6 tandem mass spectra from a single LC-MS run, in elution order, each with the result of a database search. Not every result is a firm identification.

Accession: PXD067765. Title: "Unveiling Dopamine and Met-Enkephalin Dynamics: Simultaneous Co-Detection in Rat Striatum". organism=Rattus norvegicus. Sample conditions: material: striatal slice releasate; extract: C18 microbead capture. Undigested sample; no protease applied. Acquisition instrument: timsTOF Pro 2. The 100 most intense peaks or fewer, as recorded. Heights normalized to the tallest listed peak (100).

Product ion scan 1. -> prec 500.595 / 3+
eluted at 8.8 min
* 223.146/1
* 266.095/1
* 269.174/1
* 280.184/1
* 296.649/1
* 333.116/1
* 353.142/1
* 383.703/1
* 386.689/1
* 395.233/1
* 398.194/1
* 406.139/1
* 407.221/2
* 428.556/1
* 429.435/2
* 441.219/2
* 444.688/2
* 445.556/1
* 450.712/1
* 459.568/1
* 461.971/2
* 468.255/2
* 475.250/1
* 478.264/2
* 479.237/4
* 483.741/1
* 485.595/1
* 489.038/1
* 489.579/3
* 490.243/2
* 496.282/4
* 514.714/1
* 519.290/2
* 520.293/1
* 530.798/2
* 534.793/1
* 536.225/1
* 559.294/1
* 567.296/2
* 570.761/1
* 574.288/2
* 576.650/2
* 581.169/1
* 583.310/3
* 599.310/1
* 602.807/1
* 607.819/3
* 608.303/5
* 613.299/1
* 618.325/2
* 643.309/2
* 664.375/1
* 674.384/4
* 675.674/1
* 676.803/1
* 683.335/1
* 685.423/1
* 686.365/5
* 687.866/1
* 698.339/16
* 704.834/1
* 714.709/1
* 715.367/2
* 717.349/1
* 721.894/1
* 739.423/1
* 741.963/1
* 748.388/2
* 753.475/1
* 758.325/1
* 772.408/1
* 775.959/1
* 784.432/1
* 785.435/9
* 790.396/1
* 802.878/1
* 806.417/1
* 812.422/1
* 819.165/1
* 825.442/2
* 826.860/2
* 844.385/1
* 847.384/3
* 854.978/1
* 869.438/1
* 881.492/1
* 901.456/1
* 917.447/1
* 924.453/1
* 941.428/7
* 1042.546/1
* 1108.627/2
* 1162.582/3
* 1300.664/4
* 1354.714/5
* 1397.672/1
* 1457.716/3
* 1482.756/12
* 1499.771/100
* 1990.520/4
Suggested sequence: [Acetyl]-SRPLSDQDKRKQ 0.98
Fragment ions:
280.184,y4^2
674.384,y5
559.294,y9^2
607.819,y10^2
496.282,b4
583.310,b5
698.339,b6
941.428,b8
784.432,y6-H2O
599.310,y10-NH3^2
478.264,b4-H2O
1499.771,parent

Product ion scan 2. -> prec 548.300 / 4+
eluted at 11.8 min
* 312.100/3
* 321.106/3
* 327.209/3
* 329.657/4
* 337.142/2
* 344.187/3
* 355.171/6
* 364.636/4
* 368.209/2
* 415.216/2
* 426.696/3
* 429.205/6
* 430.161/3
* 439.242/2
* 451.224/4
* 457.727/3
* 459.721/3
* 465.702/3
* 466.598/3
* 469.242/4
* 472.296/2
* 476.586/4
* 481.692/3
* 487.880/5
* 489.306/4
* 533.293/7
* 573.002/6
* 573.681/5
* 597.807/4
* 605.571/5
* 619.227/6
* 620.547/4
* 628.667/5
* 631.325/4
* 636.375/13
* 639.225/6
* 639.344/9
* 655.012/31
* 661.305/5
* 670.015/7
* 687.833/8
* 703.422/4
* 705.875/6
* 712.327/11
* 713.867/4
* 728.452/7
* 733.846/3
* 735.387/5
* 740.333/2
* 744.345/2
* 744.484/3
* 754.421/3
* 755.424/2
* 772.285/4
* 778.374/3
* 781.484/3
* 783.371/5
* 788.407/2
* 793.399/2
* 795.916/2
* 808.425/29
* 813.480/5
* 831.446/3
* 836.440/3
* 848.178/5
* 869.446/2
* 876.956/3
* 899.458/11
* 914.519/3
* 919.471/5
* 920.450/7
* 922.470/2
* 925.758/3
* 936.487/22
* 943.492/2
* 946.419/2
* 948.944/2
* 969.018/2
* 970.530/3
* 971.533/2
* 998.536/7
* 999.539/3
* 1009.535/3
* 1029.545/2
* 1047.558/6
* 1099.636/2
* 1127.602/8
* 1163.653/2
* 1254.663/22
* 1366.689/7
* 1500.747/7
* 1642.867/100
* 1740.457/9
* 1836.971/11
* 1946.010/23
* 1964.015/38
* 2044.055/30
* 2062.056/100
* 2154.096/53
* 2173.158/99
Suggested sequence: KVAERVQESVKQGDFVRSK 0.95
Fragment ions:
489.306,y4
636.375,y5
808.425,y7
936.487,y8
1163.653,y10
754.421,y13^2
631.325,y16^3
655.012,y17^3
2062.056,y18
1254.663,b11
2044.055,b18
472.296,y4-NH3
919.471,y8-NH3
459.721,y8-H2O^2
1047.558,y9-NH3
1946.010,y17-NH3
922.470,b8-H2O
1009.535,b9-H2O
970.530,b17-NH3^2
429.205,int KQGD

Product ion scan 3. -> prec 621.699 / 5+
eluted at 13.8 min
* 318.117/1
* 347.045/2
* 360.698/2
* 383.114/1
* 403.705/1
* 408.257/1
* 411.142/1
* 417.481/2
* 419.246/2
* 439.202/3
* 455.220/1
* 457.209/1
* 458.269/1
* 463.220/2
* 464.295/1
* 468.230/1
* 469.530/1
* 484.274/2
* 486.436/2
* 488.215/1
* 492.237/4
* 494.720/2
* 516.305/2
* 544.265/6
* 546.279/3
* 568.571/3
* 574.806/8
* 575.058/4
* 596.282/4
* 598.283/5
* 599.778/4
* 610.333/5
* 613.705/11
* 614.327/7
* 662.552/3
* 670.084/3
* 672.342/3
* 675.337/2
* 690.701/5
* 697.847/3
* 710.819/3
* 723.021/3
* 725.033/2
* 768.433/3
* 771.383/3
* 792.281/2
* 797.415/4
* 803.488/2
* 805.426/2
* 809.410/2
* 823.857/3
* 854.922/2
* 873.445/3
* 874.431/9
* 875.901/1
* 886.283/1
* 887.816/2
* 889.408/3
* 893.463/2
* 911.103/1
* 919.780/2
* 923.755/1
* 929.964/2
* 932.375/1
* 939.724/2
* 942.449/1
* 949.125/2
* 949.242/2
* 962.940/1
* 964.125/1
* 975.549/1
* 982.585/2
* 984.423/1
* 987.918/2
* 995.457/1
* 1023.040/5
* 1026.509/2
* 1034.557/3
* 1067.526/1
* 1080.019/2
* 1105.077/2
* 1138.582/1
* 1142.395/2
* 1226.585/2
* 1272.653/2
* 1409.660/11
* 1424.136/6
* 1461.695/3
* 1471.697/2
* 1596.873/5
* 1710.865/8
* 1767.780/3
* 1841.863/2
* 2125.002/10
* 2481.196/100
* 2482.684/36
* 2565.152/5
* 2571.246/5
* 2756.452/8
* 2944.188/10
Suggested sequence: unassigned

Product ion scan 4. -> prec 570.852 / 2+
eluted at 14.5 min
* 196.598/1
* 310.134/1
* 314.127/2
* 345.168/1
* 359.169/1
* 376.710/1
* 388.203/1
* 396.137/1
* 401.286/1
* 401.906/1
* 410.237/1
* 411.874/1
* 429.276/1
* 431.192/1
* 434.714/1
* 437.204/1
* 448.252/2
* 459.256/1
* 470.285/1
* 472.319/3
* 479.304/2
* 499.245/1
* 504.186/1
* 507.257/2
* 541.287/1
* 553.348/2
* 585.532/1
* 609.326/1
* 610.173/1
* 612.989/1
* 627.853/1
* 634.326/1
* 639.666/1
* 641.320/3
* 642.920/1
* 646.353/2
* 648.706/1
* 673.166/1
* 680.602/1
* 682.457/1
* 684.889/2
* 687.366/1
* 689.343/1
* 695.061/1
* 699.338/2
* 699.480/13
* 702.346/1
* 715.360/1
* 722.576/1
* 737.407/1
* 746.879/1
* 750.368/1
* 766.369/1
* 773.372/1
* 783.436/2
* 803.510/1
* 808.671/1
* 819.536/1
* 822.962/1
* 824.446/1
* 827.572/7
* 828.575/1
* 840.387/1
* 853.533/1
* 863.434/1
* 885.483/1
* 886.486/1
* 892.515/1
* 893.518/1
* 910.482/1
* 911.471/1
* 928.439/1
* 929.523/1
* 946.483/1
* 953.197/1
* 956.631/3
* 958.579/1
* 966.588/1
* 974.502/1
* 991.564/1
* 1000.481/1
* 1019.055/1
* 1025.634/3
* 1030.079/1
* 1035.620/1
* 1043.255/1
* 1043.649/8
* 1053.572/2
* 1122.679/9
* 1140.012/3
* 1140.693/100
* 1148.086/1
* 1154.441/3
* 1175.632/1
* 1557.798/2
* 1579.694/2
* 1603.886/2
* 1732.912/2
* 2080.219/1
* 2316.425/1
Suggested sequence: PSEKKVAIIR 0.98
Fragment ions:
401.286,y3
472.319,y4
699.480,y6
827.572,y7
1043.649,y9
314.127,b3
966.588,b9
682.457,y6-NH3
1025.634,y9-H2O
1140.693,parent
828.575,y7+i

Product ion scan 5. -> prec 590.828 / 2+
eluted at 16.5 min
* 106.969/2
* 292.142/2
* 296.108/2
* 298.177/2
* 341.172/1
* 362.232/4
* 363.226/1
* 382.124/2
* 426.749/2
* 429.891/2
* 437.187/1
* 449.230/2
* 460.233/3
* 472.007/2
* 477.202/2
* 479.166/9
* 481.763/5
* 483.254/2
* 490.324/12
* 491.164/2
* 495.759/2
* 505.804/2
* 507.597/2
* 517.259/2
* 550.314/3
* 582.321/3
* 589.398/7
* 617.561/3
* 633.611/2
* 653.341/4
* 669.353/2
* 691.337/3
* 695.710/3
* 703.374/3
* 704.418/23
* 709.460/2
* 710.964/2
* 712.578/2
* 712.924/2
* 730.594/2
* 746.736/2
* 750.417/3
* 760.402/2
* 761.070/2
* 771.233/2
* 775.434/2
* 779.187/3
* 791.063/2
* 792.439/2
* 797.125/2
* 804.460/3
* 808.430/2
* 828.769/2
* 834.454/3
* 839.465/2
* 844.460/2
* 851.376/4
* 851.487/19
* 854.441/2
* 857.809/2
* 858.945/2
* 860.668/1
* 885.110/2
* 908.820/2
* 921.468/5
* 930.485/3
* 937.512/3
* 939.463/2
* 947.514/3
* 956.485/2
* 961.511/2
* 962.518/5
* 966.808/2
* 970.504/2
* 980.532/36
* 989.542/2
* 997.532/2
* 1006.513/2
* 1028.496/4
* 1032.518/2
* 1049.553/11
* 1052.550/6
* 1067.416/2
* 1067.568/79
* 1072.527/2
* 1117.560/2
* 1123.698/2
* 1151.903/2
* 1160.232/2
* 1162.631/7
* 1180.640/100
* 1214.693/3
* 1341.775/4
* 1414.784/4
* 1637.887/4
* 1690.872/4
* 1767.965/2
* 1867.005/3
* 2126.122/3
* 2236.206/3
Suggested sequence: ISEFDVKKSK 0.98
Fragment ions:
362.232,y3
490.324,y4
704.418,y6
851.487,y7
980.532,y8
1067.568,y9
691.337,b6
947.514,b8
834.454,y7-NH3
962.518,y8-H2O
481.763,y8-H2O^2
1049.553,y9-H2O
930.485,b8-NH3
582.321,parent-NH3^2
1180.640,parent
479.166,int SEFD

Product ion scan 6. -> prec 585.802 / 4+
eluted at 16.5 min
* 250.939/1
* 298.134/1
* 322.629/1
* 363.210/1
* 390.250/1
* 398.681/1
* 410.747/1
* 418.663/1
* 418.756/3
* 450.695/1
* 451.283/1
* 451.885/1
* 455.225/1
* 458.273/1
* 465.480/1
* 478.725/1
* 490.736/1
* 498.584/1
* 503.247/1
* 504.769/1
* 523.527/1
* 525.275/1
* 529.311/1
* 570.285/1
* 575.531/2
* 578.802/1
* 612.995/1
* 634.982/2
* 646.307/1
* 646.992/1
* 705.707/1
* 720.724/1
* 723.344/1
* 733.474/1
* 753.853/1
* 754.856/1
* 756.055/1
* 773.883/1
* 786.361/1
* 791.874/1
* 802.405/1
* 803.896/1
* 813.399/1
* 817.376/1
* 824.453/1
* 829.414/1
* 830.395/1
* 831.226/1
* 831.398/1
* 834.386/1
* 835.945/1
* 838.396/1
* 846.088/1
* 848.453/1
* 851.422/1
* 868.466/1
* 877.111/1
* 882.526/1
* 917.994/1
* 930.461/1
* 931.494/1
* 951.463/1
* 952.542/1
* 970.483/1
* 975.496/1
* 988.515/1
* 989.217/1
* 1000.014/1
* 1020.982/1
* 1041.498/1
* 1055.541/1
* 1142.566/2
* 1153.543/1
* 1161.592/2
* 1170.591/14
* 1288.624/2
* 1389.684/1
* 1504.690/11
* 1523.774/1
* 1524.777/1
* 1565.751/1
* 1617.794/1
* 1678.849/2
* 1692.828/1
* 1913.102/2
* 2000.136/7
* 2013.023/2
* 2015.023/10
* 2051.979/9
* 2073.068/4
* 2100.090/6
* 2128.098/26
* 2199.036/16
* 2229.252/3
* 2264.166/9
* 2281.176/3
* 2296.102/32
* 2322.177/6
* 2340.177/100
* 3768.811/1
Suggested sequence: YSPRTPDRVSETDIQRLLHG 0.90
Fragment ions:
418.756,y7^2
868.466,y15^2
612.995,y16^3
817.376,b7
1288.624,b11
1389.684,b12
1504.690,b13
1617.794,b14
951.463,b16^2
2015.023,b17
2128.098,b18
988.515,y17-NH3^2
2073.068,y18-NH3
478.725,b8-NH3^2
1055.541,b9-NH3
1142.566,b10-NH3
2100.090,a18
1170.591,parent^2
2340.177,parent